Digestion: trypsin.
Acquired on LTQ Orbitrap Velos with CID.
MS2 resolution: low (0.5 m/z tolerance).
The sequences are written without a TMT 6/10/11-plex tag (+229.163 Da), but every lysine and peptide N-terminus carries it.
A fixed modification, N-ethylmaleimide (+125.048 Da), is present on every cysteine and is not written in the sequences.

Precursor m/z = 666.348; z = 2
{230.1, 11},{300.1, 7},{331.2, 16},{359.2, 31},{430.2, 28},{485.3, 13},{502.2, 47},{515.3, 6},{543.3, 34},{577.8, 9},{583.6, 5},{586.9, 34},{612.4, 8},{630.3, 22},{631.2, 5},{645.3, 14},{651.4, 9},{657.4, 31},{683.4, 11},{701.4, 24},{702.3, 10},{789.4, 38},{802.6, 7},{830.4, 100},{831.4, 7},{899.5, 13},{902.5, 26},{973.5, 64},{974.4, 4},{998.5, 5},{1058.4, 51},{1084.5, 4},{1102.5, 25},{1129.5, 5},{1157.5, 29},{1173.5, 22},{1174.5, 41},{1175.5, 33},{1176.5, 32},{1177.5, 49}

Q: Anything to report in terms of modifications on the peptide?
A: No modification to report.

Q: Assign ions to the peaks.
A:
- 331.2: a(1)
- 359.2: b(1)
- 430.2: b(2)
- 502.2: y(3)
- 515.3: a(3)
- 543.3: b(3)
- 612.4: b(4)-18
- 630.3: b(4)
- 657.4: precursor-18^2
- 683.4: b(5)-18
- 701.4: b(5)
- 702.3: y(5)
- 789.4: y(6)
- 802.6: a(6)
- 830.4: b(6)
- 831.4: b(6) M+1
- 902.5: y(7)
- 973.5: y(8)
- 974.4: y(8) M+1
- 1058.4: b(7)
- 1129.5: a(8)
- 1157.5: b(8)

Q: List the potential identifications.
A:
1) EALSAECVR (99%)

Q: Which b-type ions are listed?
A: b1, b2, b3, b4, b5, b6, b7 and b8.

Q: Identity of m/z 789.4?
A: The peak at m/z 789.4 belongs to y(6), i.e. the last 6 residues (SAECVR), charge 1+.

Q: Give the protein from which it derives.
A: Tyrosine--tRNA ligase, mitochondrial (Yars2, Q8BYL4), residues 125 to 133.

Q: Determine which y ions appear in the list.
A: y3, y5, y6, y7 and y8.